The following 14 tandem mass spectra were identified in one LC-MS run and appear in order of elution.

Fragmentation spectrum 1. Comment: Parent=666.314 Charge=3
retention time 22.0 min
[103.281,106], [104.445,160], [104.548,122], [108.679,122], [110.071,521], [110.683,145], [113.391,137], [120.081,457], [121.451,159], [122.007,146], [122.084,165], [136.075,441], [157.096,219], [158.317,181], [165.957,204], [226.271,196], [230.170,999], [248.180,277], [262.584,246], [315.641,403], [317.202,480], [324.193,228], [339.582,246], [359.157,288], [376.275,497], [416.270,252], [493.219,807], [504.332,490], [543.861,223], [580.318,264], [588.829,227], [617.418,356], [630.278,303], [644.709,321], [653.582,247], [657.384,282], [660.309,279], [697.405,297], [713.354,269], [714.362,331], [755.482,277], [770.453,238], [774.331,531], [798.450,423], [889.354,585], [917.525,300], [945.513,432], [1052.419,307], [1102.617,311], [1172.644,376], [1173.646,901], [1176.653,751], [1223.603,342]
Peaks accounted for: 493.219 y4; 630.278 y5; 315.641 y5++; 359.157 y6++; 774.331 y7; 889.354 y8; 1052.419 y9; 697.405 b6; 798.450 b7; 945.513 b8; 1223.603 b10; 770.453 a7; 660.309 precursor-H2O+++; 110.071 imm H; 120.081 imm F; 136.075 imm Y
Peptide: TTIRPQTFYDGSHSC(+57.02)AR
Estimated confidence: 0.99
Calculated mass: 1995.9221 Da
Share of listed intensity explained: 37%
Source protein: S-methyl-5'-thioadenosine phosphorylase (MTAP, A0ABI7Y5T0)
Observed mass: 1995.920 Da

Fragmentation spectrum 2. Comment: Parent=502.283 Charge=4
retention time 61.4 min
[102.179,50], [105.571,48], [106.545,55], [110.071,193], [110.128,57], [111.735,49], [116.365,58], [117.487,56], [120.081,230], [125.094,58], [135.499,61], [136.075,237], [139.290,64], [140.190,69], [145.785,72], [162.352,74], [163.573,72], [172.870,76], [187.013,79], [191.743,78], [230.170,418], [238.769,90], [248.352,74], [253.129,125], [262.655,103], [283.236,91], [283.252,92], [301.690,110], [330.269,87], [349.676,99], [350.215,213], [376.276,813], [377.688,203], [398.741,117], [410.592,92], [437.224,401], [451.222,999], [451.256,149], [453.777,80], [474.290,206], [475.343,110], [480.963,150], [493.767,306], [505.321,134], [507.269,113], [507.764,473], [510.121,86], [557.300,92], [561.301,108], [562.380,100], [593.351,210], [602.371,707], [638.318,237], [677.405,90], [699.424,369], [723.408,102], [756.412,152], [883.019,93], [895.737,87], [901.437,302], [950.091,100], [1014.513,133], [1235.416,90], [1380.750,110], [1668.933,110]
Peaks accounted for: 376.276 y1; 505.321 y2; 602.371 y3; 301.690 y3++; 699.424 y4; 350.215 y4++; 398.741 y5++; 377.688 b5++; 901.437 b6; 451.222 b6++; 1014.513 b7; 507.764 b7++; 557.300 b8++; 110.071 imm H; 120.081 imm F; 230.170 intact tag
Peptide: (+229.16)-HSQN(+0.98)GFIVPPPPEK(+229.16)
Estimated confidence: 0.95
Calculated mass: 2005.1039 Da
Share of listed intensity explained: 51%
Source protein: Sorting nexin-1 (SNX1, A0ABI8A4Z1)
Observed mass: 2005.103 Da

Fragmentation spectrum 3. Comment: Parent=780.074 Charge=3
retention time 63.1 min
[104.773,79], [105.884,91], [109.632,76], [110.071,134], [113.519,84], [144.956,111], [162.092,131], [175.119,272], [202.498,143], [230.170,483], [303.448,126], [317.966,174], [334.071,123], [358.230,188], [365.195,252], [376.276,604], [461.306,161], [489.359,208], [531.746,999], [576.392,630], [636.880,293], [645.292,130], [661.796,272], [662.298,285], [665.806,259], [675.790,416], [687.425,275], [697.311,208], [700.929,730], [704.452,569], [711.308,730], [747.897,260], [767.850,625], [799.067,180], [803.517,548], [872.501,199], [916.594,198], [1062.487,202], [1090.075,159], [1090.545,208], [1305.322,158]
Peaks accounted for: 376.276 y1; 489.359 y2; 576.392 y3; 704.452 y4; 803.517 y5; 916.594 y6; 365.195 b5++; 1062.487 b8; 531.746 b8++; 675.790 b10++; 711.308 b11++; 767.850 b12++; 687.425 y4-NH3; 230.170 intact tag
Peptide: (+229.16)-GNRGDSMDQC(+57.02)ALVQSIK(+229.16) at M+1
Estimated confidence: 0.99
Calculated mass: 2336.1982 Da
Share of listed intensity explained: 56%
Source protein: Collagen type VI alpha 3 chain (COL6A3, A0ABI7X184)
Observed mass: 2337.200 Da (M+1 peak)

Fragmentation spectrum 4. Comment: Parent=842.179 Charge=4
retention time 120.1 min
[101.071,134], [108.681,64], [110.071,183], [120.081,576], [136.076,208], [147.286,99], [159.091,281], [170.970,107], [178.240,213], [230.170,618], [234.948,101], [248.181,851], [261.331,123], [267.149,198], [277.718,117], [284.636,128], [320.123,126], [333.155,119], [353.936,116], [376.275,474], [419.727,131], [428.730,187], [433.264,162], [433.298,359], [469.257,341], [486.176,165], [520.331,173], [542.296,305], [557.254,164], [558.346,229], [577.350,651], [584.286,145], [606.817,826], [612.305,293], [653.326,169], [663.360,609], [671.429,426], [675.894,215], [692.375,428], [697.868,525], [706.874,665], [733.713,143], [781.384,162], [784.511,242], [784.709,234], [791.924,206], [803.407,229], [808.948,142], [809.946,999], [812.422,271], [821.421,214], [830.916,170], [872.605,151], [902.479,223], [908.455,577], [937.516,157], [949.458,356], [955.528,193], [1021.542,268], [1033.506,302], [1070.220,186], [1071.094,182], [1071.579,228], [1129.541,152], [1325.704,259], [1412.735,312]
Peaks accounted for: 376.275 y1; 433.298 y2; 520.331 y3; 577.350 y4; 692.375 y5; 821.421 y6; 908.455 y7; 1021.542 y8; 428.730 b5++; 955.528 b6; 542.296 b7++; 606.817 b8++; 1325.704 b9; 663.360 b9++; 1412.735 b10; 706.874 b10++; 812.422 b12++; 949.458 b14++; 803.407 y6-H2O; 419.727 b5-H2O++; 937.516 b6-H2O; 469.257 b6-H2O++; 697.868 b10-H2O++; 1033.506 b16-H2O++; 486.176 internal PNC(+57.02)N; 101.071 imm Q; 110.071 imm H; 120.081 imm F; 230.170 intact tag
Peptide: (+229.16)-IM(+15.99)HQTVQELSPNC(+57.02)NVSFLLSEDGSGK(+229.16) at M+1
Estimated confidence: 0.99
Calculated mass: 3363.6845 Da
Share of listed intensity explained: 57%
Source protein: hexokinase (HK1, A0ABI7Y7U3)
Observed mass: 3364.687 Da (M+1 peak)

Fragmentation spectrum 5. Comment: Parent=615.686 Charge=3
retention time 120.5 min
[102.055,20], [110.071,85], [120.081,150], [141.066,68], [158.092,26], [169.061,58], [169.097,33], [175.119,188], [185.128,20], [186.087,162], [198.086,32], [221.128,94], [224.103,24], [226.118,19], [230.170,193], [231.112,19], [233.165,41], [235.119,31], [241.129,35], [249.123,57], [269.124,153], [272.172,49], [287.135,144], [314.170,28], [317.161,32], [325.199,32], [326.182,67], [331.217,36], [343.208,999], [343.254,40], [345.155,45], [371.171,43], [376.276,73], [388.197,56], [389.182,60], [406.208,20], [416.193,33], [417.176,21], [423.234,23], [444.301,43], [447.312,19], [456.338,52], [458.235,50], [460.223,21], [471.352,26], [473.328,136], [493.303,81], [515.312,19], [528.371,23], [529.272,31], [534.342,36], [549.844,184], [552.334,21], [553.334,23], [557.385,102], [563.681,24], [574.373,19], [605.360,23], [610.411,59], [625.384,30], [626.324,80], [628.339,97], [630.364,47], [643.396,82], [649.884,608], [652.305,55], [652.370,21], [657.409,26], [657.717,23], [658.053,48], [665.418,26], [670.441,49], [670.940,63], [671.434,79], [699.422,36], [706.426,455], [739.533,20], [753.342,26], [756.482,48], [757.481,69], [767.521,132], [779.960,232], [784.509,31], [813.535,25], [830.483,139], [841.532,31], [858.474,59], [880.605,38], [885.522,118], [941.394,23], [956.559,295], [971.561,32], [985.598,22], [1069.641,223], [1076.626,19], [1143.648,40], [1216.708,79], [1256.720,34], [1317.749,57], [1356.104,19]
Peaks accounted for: 175.119 y1; 343.208 y3; 458.235 y4; 628.339 y6; 985.598 y7; 493.303 y7++; 549.844 y8++; 649.884 y10++; 706.426 y11++; 779.960 y12++; 830.483 y13++; 186.087 b2; 287.135 b3; 325.199 y3-H2O; 326.182 y3-NH3; 605.360 y9-H2O++; 169.061 b2-NH3; 269.124 b3-H2O; 416.193 b4-H2O; 417.176 b4-NH3; 529.272 b5-H2O; 1256.720 b10-H2O; 158.092 a2; 169.097 internal PA; 185.128 internal IA; 221.128 internal TF-CO; 231.112 internal TF-H2O; 249.123 internal TF; 314.170 internal IAE; 471.352 internal LK(+229.16); 528.371 internal LK(+229.16)G; 643.396 internal K(+229.16)GLD; 657.409 internal ELK(+229.16)G; 102.055 imm E; 120.081 imm F; 230.170 intact tag
Peptide: ANTFIAELK(+229.16)GLDPAR
Estimated confidence: 0.99
Calculated mass: 1844.0359 Da
Share of listed intensity explained: 58%
Source protein: Malate dehydrogenase, mitochondrial (MDH2, K0J107)
Observed mass: 1844.036 Da

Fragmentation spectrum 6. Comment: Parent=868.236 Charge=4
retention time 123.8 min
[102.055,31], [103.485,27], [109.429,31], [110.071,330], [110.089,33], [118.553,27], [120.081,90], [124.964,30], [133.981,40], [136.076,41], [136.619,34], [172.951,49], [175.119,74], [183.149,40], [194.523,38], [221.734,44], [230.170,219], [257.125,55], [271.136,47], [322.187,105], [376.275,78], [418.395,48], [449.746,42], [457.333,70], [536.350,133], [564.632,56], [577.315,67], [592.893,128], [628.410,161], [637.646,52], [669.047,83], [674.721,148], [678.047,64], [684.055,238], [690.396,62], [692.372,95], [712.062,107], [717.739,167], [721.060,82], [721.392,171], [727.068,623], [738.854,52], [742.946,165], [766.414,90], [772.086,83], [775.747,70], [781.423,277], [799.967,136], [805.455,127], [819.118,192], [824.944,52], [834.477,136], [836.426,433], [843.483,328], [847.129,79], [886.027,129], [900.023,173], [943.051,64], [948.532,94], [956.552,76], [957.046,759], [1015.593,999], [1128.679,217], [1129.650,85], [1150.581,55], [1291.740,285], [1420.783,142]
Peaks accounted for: 175.119 y1; 322.187 y2; 692.372 y6; 805.455 y7; 1015.593 y9; 1128.679 y10; 1291.740 y11; 1420.783 y12; 457.333 b2; 536.350 b5++; 592.893 b6++; 628.410 b7++; 742.946 b9++; 799.967 b10++; 843.483 b11++; 900.023 b12++; 957.046 b13++; 684.055 b14+++; 727.068 b15+++; 781.423 b16+++; 819.118 b17+++; 834.477 b11-H2O++; 948.532 b13-NH3++; 102.055 imm E; 110.071 imm H; 120.081 imm F; 136.076 imm Y; 230.170 intact tag
Peptide: (+229.16)-KVEQK(+229.16)IANDNSLNHEYLPILGLAEFR
Estimated confidence: 0.95
Calculated mass: 3468.9135 Da
Share of listed intensity explained: 68%
Source protein: Aspartate aminotransferase (GOT1, A0ABI7YEG4)
Observed mass: 3468.915 Da

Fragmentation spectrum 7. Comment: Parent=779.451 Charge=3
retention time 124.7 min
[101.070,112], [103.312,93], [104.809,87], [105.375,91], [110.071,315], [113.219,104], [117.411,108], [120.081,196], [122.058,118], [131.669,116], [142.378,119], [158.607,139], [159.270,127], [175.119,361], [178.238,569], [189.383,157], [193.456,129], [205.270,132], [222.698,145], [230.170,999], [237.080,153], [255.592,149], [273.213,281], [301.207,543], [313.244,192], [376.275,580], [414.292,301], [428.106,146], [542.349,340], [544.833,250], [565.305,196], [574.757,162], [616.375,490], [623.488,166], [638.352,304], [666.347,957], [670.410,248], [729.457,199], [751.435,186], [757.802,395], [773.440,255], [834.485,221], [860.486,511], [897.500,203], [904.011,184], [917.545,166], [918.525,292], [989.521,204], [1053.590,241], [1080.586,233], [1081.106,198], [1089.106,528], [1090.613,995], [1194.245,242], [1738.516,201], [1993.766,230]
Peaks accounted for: 175.119 y1; 616.375 y5; 544.833 y7++; 897.500 y13++; 301.207 b1; 414.292 b2; 542.349 b3; 670.410 b4; 918.525 b6; 860.486 b11++; 904.011 b12++; 1081.106 b15++; 273.213 a1; 773.440 precursor-NH3+++; 101.070 imm Q; 120.081 imm F; 230.170 intact tag
Peptide: (+229.16)-ALQQTFLSEK(+229.16)DSLLQR at M+1
Estimated confidence: 0.99
Calculated mass: 2334.3313 Da
Share of listed intensity explained: 38%
Source protein: Plectin (PYGM, A0ABI7VTX6)
Observed mass: 2335.331 Da (M+1 peak)

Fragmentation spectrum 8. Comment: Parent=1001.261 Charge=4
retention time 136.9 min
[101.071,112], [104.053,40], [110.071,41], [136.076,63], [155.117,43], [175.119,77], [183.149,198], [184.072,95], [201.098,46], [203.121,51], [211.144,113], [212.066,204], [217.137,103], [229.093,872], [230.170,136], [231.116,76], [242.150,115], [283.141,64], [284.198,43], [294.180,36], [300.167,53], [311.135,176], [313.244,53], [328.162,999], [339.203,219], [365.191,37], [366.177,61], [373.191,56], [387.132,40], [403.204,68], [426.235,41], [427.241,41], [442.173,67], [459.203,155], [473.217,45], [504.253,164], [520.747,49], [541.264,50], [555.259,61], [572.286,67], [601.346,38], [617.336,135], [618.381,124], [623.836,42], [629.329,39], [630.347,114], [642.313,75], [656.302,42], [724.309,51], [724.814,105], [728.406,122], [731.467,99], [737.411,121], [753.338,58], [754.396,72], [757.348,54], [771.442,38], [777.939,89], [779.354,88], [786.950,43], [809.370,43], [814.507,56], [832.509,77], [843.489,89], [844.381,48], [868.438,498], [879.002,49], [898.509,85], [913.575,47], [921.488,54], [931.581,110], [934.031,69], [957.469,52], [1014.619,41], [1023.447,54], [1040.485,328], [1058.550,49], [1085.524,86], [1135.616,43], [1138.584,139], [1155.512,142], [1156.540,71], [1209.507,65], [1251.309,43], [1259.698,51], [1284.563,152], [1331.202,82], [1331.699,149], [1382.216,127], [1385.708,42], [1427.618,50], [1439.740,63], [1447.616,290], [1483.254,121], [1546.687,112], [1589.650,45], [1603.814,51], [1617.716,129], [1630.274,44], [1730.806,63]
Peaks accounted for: 175.119 y1; 403.204 y4; 504.253 y5; 617.336 y6; 754.396 y7; 868.438 y9; 1040.485 y11; 520.747 y11++; 1155.512 y12; 1284.563 y13; 1447.616 y14; 724.309 y14++; 1546.687 y15; 1617.716 y16; 809.370 y16++; 1730.806 y17; 1331.202 y23++; 921.488 y24+++; 229.093 b2; 328.162 b3; 459.203 b4; 572.286 b5; 212.066 b2-NH3; 311.135 b3-NH3; 442.173 b4-NH3; 555.259 b5-NH3; 201.098 a2; 300.167 a3; 183.149 internal PL-CO; 203.121 internal VM-CO; 211.144 internal PL; 231.116 internal VM; 242.150 internal LQ; 284.198 internal VIA; 339.203 internal LQP; 365.191 internal GGHL; 373.191 internal MLQ; 426.235 internal PLQS; 541.264 internal PLQSD; 618.381 internal PYK(+229.16); 642.313 internal PLQSDT; 731.467 internal PYK(+229.16)I; 832.509 internal PYK(+229.16)IT; 931.581 internal PYK(+229.16)ITV; 101.071 imm Q; 104.053 imm M; 110.071 imm H; 136.076 imm Y; 230.170 intact tag; 1331.699 y23++ M+1
Peptide: NNVMLQPLQSDTPYK(+229.16)ITVIAVYEDGDGGHLTGNGR
Estimated confidence: 0.99
Calculated mass: 4001.0156 Da
Share of listed intensity explained: 69%
Source protein: Collagen type XII alpha 1 chain (COL12A1, A0ABI7XGY5)
Observed mass: 4001.015 Da

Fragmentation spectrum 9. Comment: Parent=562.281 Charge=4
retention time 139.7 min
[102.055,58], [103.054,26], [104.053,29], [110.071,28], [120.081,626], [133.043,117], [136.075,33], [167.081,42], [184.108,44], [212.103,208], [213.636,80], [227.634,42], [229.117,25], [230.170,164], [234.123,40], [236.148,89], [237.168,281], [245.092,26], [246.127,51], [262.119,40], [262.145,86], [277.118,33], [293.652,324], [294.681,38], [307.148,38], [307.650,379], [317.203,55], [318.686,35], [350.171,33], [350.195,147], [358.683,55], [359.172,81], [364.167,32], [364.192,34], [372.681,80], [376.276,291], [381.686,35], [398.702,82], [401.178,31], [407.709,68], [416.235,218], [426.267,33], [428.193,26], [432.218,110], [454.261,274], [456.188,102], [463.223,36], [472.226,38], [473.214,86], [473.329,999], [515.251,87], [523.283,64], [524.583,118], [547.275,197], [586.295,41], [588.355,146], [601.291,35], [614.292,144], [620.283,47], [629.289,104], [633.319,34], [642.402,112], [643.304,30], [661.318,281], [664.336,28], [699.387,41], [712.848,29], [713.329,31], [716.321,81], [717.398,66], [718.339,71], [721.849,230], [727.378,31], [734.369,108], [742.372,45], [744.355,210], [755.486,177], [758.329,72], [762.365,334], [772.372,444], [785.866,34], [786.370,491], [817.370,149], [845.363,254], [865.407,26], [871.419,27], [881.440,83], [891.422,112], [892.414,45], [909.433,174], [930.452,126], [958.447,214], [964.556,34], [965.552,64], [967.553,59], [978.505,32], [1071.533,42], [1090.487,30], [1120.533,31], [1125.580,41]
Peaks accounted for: 376.276 y1; 473.329 y2; 237.168 y2++; 588.355 y3; 294.681 y3++; 717.398 y4; 978.505 y6; 1125.580 y7; 742.372 y10++; 416.235 b2; 547.275 b3; 661.318 b4; 762.365 b5; 909.433 b6; 1120.533 b8; 699.387 y4-H2O; 350.195 y4-H2O++; 643.304 b4-H2O; 744.355 b5-H2O; 891.422 b6-H2O; 892.414 b6-NH3; 633.319 a4; 734.369 a5; 881.440 a6; 359.172 internal FPN; 473.214 internal PNFN; 620.283 internal PNFNF; 102.055 imm E; 104.053 imm M; 120.081 imm F; 230.170 intact tag
Peptide: (+229.16)-ADMNTFPNFNFEDPK(+229.16) at M+1
Estimated confidence: 0.99
Calculated mass: 2244.0927 Da
Share of listed intensity explained: 44%
Source protein: ATP synthase peripheral stalk subunit F6, mitochondrial (ATP5PF, A0ABI7YEX0)
Observed mass: 2245.095 Da (M+1 peak)

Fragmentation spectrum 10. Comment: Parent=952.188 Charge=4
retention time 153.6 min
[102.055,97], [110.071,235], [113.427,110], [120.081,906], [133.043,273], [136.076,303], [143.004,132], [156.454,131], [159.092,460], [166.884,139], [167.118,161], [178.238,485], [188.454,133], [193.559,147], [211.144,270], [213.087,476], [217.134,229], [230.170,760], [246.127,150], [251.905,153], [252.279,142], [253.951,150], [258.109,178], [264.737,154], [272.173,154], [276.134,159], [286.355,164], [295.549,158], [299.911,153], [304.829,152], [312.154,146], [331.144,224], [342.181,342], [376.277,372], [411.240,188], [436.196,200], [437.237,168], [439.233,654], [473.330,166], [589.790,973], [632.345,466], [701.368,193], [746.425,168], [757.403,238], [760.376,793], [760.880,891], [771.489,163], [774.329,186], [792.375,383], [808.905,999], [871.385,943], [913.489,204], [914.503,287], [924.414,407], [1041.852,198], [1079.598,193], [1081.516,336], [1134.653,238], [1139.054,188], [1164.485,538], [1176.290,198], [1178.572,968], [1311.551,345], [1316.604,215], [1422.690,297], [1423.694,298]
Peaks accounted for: 774.329 y7; 871.385 y8; 436.196 y8++; 1081.516 y10; 1178.572 y11; 589.790 y11++; 1422.690 y13; 760.376 y14++; 808.905 y15++; 632.345 b4; 792.375 b5; 1164.485 b8; 1311.551 b9; 211.144 internal PI; 213.087 internal PD; 331.144 internal C(+57.02)LG; 342.181 internal PPF; 439.233 internal PPPF; 110.071 imm H; 120.081 imm F; 133.043 imm C(cam); 159.092 imm W; 230.170 intact tag; 760.880 y14++ M+1; 1423.694 y13 M+1
Peptide: (+229.16)-TVSDC(+57.02)C(+57.02)PDFWDFC(+57.02)LGVPPPFPPIPGC(+57.02)THGSR at M+1
Estimated confidence: 0.90
Calculated mass: 3803.7196 Da
Share of listed intensity explained: 63%
Source protein: SMB domain-containing protein (TINAGL1, A0ABI7Y9F1)
Observed mass: 3804.723 Da (M+1 peak)

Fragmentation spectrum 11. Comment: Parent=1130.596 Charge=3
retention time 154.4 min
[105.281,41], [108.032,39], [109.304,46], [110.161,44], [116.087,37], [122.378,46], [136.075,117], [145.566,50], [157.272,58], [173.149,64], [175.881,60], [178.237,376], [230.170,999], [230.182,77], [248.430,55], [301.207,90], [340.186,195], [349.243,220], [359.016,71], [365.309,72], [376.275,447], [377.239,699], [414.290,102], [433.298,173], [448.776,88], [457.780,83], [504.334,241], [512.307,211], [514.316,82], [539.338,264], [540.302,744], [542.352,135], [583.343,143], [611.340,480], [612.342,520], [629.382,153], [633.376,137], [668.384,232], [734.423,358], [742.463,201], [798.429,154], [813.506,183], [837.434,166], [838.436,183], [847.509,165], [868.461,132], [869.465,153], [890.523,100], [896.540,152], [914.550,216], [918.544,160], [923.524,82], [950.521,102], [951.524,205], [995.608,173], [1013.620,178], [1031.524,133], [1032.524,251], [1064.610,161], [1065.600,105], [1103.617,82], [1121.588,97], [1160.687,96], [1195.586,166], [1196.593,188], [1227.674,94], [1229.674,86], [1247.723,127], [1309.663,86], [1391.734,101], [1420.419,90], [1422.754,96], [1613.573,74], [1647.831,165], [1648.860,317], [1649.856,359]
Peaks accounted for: 376.275 y1; 433.298 y2; 504.334 y3; 633.376 y4; 734.423 y5; 847.509 y6; 918.544 y7; 1103.617 y9; 301.207 b1; 414.290 b2; 542.352 b3; 629.382 b4; 742.463 b5; 813.506 b6; 914.550 b7; 1013.620 b8; 1160.687 b9; 1247.723 b10; 896.540 b7-H2O; 995.608 b8-H2O; 136.075 imm Y; 230.170 intact tag
Peptide: (+229.16)-ALQSLATVFSSSGYQGETDLNAAITEAGK(+229.16) at M+2
Estimated confidence: 0.99
Calculated mass: 3386.7611 Da
Share of listed intensity explained: 34%
Source protein: Sorting nexin (SNX9, A0ABI7XMS9)
Observed mass: 3388.766 Da (M+2 peak)

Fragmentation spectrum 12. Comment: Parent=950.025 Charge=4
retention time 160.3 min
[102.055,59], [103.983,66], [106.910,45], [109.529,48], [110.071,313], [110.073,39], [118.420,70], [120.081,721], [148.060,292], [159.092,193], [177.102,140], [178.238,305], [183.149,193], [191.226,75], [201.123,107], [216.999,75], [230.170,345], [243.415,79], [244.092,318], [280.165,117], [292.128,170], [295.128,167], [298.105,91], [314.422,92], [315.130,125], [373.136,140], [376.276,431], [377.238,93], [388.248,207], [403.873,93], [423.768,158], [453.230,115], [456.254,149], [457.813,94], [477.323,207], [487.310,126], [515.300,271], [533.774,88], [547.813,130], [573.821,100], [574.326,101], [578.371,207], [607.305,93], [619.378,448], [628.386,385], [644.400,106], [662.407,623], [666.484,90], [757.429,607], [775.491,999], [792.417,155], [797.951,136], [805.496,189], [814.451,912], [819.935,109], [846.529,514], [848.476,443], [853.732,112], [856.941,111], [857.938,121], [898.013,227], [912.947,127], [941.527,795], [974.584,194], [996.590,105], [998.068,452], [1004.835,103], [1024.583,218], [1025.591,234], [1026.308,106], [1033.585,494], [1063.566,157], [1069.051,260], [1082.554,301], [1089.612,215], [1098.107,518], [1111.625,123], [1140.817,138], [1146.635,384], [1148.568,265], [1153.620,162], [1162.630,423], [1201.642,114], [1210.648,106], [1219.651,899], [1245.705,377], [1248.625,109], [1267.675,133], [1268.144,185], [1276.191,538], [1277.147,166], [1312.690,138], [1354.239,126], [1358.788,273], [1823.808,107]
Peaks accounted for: 376.276 y1; 477.323 y2; 578.371 y3; 805.496 y6; 619.378 y9++; 797.951 y12++; 848.476 y13++; 898.013 y14++; 941.527 y15++; 998.068 y16++; 1033.585 y17++; 1098.107 y18++; 1162.630 y19++; 1219.651 y20++; 1276.191 y21++; 1354.239 y23++; 377.238 b1; 662.407 b4; 775.491 b5; 846.529 b6; 974.584 b7; 1089.612 b8; 1146.635 b9; 1245.705 b10; 1358.788 b11; 1024.583 y17-H2O++; 1153.620 y19-H2O++; 1210.648 y20-H2O++; 1267.675 y21-NH3++; 644.400 b4-H2O; 201.123 internal LS; 244.092 internal QD; 315.130 internal AQD; 373.136 internal NEE; 102.055 imm E; 120.081 imm F; 230.170 intact tag
Peptide: (+229.16)-FLTALAQDGVINEEALSVTELDRIYGGLTTK(+229.16) at M+1
Estimated confidence: 0.99
Calculated mass: 3795.0712 Da
Share of listed intensity explained: 57%
Source protein: BRO1 domain-containing protein (PDCD6IP, A0ABI7WEA7)
Observed mass: 3796.071 Da (M+1 peak)

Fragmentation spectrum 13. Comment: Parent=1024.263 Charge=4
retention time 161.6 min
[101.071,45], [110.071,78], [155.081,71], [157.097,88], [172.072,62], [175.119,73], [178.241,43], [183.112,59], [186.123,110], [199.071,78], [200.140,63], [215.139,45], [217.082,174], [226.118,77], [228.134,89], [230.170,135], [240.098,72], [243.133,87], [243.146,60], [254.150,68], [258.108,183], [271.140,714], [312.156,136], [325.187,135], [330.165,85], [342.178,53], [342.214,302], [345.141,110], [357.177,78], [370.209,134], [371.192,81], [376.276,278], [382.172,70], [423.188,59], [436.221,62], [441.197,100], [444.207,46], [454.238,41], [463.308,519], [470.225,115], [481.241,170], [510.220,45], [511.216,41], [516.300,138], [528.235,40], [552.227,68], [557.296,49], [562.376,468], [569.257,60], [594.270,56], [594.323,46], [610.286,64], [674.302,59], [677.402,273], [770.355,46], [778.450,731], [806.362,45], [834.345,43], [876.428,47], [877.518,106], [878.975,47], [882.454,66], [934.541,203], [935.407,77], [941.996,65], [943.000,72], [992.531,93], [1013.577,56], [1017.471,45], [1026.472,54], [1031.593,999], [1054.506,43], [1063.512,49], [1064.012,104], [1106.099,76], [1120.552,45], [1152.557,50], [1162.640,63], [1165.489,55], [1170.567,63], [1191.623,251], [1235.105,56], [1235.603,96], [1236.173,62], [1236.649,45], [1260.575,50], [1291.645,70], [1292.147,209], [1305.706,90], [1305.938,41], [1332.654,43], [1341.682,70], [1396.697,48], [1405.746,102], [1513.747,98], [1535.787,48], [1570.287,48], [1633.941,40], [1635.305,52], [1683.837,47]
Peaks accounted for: 376.276 y1; 463.308 y2; 562.376 y3; 677.402 y4; 778.450 y5; 877.518 y6; 934.541 y7; 1031.593 y8; 516.300 y8++; 1191.623 y9; 1405.746 y11; 1063.512 y17++; 1235.105 y20++; 1291.645 y21++; 157.097 b2; 271.140 b3; 370.209 b4; 1013.577 y8-H2O; 1054.506 y17-H2O++; 1332.654 y22-NH3++; 1396.697 y23-NH3++; 481.241 b5-NH3; 610.286 b6-NH3; 243.146 a3; 342.214 a4; 155.081 internal PG; 172.072 internal GN; 199.071 internal SE-H2O; 200.140 internal VQ-CO; 215.139 internal TL; 217.082 internal SE; 228.134 internal VQ; 240.098 internal QE-H2O; 243.133 internal EL; 254.150 internal PGV; 258.108 internal QE; 312.156 internal ELS-H2O; 330.165 internal ELS; 342.178 internal NVQ; 345.141 internal SEQ; 357.177 internal VQE; 371.192 internal QEL; 444.207 internal SEQV; 470.225 internal PGVTD; 101.071 imm Q; 110.071 imm H; 230.170 intact tag; 1064.012 y17++ M+1; 1235.603 y20++ M+1; 1292.147 y21++ M+1
Peptide: VGNVQELSELSEQVLETLHDAMHETLC(+57.02)PGVTDVSK(+229.16)
Estimated confidence: 0.99
Calculated mass: 4093.0187 Da
Share of listed intensity explained: 73%
Source protein: Collagen type VI alpha 3 chain (COL6A3, A0ABI7X184)
Observed mass: 4093.023 Da

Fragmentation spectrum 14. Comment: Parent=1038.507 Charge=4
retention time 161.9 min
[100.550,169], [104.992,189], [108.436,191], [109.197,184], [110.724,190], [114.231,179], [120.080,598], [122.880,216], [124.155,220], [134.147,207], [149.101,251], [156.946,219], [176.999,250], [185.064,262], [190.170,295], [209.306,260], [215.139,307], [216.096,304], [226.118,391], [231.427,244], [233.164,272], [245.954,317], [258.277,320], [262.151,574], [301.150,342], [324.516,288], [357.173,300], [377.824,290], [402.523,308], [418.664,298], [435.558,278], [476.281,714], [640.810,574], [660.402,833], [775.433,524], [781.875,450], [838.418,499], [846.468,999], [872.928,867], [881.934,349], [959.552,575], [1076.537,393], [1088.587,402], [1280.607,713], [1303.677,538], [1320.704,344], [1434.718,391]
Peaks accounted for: 262.151 y2; 476.281 y4; 660.402 y6; 775.433 y7; 846.468 y8; 959.552 y9; 1088.587 y10; 1303.677 y12; 1434.718 y13; 1280.607 b10; 640.810 b10++; 781.875 b13++; 838.418 b14++; 881.934 b15++; 1076.537 b18++; 872.928 b15-H2O++; 215.139 internal LT; 216.096 internal TN; 226.118 internal PQ; 120.080 imm F
Peptide: HLQM(+15.99)DIHIFEPQGISFLETESTFMTNELADALTISR
Estimated confidence: 0.90
Calculated mass: 4150.0027 Da
Share of listed intensity explained: 61%
Source protein: Inter-alpha-trypsin inhibitor heavy chain 4 (ITIH4, A0ABI7XZM6)
Observed mass: 4149.999 Da

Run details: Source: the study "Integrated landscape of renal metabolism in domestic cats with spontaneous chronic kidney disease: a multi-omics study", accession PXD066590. The sample under study is from Felis catus. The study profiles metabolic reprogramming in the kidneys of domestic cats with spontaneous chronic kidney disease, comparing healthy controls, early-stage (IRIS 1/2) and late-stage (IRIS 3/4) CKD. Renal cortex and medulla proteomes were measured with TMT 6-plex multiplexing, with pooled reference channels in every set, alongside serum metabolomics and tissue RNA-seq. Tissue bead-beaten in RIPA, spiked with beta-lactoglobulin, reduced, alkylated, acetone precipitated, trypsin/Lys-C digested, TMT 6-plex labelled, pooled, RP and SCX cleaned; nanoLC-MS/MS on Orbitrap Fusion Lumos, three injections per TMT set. Experimental condition: material: kidney medulla. Cleavage enzyme: trypsin. Analysis was carried out on Orbitrap Fusion Lumos.